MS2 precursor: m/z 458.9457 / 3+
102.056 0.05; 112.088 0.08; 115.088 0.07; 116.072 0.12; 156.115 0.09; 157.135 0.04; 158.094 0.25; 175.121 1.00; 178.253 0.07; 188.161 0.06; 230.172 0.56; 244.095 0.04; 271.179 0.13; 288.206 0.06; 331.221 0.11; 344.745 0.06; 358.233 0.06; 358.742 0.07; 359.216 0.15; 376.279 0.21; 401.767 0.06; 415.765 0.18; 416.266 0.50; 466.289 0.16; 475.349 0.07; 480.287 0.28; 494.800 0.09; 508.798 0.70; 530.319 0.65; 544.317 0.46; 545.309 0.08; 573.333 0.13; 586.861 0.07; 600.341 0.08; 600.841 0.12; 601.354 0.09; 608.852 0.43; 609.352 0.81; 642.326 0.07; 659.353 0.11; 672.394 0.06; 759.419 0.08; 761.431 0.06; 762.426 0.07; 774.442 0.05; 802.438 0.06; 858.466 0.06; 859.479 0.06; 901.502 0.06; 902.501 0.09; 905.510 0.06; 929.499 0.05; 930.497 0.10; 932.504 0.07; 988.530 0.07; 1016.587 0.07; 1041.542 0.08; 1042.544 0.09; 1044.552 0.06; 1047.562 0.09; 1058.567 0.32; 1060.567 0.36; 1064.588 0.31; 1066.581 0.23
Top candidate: [+229.1629]-EK[+229.1629]NEGALR
Confidence in the match: firm
Modified residues: a TMT 6/10/11-plex tag on the N-terminus and a TMT 6/10/11-plex tag on K2
Share of listed intensity explained: 45%
Bonds covered: 7 of 7
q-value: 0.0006
Source protein: Chromosome segregation ATPase-like protein (Dhaf_2035, B8FRF7)
Matched peaks:
175.121  y1
508.798  b5 2+
230.172  cleaved tag
416.266  y4
544.317  b6 2+
480.287  b4 2+
158.094  y1-NH3
415.765  b3 2+
359.216  b1
271.179  y2-NH3
659.353  y6
331.221  a1
601.354  internal K[+229.1629]NE
545.309  y5
112.088  imm(R-NH3)
642.326  y6-NH3
1016.587  b5
358.742  b2 2+
288.206  y2
102.056  imm(E)

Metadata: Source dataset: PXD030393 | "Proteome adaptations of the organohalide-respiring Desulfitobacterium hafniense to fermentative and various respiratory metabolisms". Organism: Desulfitobacterium hafniense DCB-2. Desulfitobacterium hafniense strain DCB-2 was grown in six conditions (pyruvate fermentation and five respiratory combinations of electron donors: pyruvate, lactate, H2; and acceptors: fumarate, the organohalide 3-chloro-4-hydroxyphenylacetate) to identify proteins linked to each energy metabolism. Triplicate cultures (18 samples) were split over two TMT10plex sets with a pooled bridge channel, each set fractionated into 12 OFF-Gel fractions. Sample conditions: strain: DCB-2; material: cells; extract: OFF-Gel peptide fraction; fraction: 07. Proteins were cut into peptides with trypsin. MS/MS on Orbitrap Fusion Lumos, fragmentation by HCD.